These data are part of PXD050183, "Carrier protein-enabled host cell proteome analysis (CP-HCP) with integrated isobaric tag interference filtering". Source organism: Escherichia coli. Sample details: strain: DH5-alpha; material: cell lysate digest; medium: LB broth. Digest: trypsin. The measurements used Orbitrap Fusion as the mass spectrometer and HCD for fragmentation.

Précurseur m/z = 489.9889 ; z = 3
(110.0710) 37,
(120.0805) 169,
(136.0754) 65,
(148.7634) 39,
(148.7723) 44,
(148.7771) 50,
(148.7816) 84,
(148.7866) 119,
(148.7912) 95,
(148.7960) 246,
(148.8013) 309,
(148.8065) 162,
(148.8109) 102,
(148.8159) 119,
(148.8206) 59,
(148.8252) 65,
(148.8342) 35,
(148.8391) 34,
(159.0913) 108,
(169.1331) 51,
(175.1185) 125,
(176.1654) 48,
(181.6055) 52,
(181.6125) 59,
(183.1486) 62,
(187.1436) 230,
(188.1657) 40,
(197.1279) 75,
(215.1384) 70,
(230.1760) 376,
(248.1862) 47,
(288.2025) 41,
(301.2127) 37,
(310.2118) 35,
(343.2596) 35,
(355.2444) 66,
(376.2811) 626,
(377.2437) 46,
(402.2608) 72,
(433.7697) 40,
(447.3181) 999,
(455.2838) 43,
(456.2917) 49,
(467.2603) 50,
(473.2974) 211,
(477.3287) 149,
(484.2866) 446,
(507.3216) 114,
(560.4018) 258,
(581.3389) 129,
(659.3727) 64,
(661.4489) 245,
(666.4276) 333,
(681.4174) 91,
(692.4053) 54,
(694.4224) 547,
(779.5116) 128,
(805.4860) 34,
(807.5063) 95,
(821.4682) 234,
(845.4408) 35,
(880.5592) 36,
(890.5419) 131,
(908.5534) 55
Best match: RVVEPLITLAK(tmt)
Certainty: secure, 99%
Calculated monoisotopic mass: 1466.9387 Da; Cleavages seen: 6 of 10; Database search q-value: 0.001; From protein: Large ribosomal subunit protein bL17 (rplQ, P0AG46); Position in protein: 46-56
Fragment ions:
ion	m/z
y4	661.4489
b3	355.2444
b4	484.2866
b5	581.3389
b6	694.4224
b7	807.5063
b8	908.5534
b2-NH3++	120.0805
b4-NH3	467.2603
b8-H2O	890.5419
a4	456.2917
a6	666.4276
a7	779.5116
a8	880.5592
internal IT-CO	187.1436
internal IT-H2O	197.1279
internal IT	215.1384